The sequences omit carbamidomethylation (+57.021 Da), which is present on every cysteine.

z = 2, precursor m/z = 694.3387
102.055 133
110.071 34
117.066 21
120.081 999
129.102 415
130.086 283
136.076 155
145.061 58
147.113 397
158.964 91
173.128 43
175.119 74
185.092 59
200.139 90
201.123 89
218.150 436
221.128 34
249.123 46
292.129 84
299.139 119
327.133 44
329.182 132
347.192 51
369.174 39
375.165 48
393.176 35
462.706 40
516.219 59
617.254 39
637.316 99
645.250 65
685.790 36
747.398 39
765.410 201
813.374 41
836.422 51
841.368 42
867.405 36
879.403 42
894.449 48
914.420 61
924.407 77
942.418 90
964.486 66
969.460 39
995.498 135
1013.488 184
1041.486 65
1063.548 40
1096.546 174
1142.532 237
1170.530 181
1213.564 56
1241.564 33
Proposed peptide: SGFTTEPVTVEAK, carrying a sodium ion in place of a proton (+21.982 Da) at an undetermined site
Certainty: 0.90
Explained peaks:
ion	m/z
y1+	147.11
y2+	218.15
y3+	347.19
y8+	894.45
y9+	995.50
y10+	1096.55
b2+	145.06
b3+	292.13
b4+	393.18
b6+	645.25
b8+	841.37
b9+	942.42
b10+	1041.49
b11+	1170.53
b12+	1241.56
y1-H2O+	129.10
y1-NH3+	130.09
y2-H2O+	200.14
y2-NH3+	201.12
y3-H2O+	329.18
b4-H2O+	375.17
b9-H2O+	924.41
a2+	117.07
a6+	617.25
a8+	813.37
a9+	914.42
a10+	1013.49
a11+	1142.53
a12+	1213.56
internal FT-CO	221.13
internal FT	249.12
immonium E	102.06
immonium F	120.08

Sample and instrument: Sampled organism(s): Rattus norvegicus. Conditions of this sample: method: nanoLC-MS/MS, data-dependent acquisition, label-free. The digesting enzyme was trypsin.